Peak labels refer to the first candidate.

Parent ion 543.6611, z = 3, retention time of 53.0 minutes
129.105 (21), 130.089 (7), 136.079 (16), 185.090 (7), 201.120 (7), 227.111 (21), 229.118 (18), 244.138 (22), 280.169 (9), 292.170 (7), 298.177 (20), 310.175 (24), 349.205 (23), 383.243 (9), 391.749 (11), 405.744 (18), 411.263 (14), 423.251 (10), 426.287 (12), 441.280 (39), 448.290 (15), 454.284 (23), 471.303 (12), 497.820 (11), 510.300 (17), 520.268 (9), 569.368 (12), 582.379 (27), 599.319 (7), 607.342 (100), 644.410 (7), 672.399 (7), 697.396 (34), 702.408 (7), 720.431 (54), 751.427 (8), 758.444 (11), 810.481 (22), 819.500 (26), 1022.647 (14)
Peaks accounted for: {"310.175": "y2", "510.300": "y4", "607.342": "y5", "720.431": "y6", "819.500": "y7", "244.138": "b2", "454.284": "b4", "582.379": "b5", "697.396": "b6", "349.205": "b6^2", "810.481": "b7", "405.744": "b7^2", "1022.647": "b9", "130.089": "y1-NH3", "702.408": "y6-H2O", "227.111": "b2-NH3", "229.118": "int DL", "280.169": "int LPS-H2O", "298.177": "int LPS", "411.263": "int LPSI"}
Leading candidate: SRPLKDLVLPSIYK (99%)
Formula: C76H129N19O20; Calculated mass: 1627.9661 Da; Mass error: -2.9 ppm; Matched intensity: 68%; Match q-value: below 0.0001; Neutral mass: 1627.961 Da

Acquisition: Sample origin: Cyprinus carpio. Conditions of this sample: material: skin mucus; treatment: non-exposed control; group: non-exposed control. The sample was digested using trypsin. Spectra were acquired on TripleTOF 5600.